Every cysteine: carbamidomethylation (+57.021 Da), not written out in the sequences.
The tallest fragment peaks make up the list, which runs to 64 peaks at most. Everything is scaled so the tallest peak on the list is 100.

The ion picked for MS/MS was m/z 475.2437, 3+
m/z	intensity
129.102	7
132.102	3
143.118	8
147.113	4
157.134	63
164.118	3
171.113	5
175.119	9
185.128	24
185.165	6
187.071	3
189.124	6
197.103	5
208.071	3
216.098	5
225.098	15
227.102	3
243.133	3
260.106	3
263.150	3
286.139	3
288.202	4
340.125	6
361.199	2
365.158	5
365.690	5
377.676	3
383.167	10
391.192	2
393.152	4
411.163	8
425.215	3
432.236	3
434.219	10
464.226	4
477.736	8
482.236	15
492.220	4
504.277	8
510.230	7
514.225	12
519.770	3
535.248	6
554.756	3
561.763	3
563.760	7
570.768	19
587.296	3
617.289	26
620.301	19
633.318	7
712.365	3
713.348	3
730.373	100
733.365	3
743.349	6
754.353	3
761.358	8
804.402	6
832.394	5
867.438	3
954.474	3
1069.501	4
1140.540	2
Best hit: ALVADSHPESERI
Posterior probability: 99%
Molecular formula: C60H98N18O22 | Calculated mass: 1422.7103 Da | Matched intensity: 63% | Bonds covered: 10 of 12 | Protein match: Spectrin beta chain, non-erythrocytic 1 (SPTBN1, Q01082) | Position in protein: 1657-1669 | Organism: Homo sapiens | Neutral mass: 1422.709 Da | Residues the ladder does not order: A1-L2, S10-E11
Fragment ions: 132.102 [y1], 288.202 [y2], 504.277 [y4], 633.318 [y5], 730.373 [y6], 365.690 [y6^2], 867.438 [y7], 434.219 [y7^2], 477.736 [y8^2], 535.248 [y9^2], 570.768 [y10^2], 620.301 [y11^2], 185.128 [b2], 712.365 [y6-H2O], 713.348 [y6-NH3], 425.215 [y7-H2O^2], 561.763 [y10-H2O^2], 157.134 [a2], 143.118 [internal VA-CO], 171.113 [internal VA], 187.071 [internal AD], 197.103 [internal SH-CO], 225.098 [internal SH], 227.102 [internal PE], 286.139 [internal VAD], 340.125 [internal DSH], 411.163 [internal ADSH]

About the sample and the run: Taxonomy: Homo sapiens. Sample conditions: clinical group: histologically normal; time: adult; material: monocytes; extract: basic reversed-phase peptide fractionation; method: basic reversed-phase fractionation, LTQ Orbitrap Elite; fraction: 15. The data were collected using HCD fragmentation.